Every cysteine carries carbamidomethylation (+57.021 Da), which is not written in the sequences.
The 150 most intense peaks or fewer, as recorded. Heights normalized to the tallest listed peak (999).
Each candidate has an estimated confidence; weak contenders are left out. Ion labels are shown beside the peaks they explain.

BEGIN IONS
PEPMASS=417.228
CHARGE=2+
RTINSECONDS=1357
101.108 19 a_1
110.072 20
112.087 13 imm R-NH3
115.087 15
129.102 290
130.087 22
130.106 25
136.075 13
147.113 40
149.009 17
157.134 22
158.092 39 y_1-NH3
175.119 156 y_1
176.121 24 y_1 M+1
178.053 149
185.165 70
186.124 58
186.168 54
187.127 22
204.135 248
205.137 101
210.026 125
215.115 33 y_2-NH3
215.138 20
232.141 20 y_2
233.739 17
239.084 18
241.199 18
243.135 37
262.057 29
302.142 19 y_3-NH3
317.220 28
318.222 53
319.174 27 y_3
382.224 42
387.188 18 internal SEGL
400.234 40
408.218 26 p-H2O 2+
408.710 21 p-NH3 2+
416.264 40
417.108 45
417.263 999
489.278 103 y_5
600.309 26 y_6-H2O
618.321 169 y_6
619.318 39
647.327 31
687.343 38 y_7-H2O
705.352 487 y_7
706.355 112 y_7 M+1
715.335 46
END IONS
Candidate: KSEGLSGR (99%)
Modifications: none
Elemental formula: C33H60N12O13
Matched intensity: 33%
Protein match: Pachytene checkpoint protein 2 homolog (TRIP13, Q15645)
Residues: 379-386
Observed mass: 832.441 Da
Residues whose order the peaks leave open: G4-L5

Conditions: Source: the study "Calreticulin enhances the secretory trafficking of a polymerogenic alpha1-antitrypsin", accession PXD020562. The sample was taken from Homo sapiens. Sample details: strain: Huh7.5; material: hepatoma cells; treatment: transfected with eYFP-ATZ; extract: GFP-Trap pull-down of eYFP-ATZ. Enzymatic digestion was performed using trypsin. Fragmentation was carried out by HCD.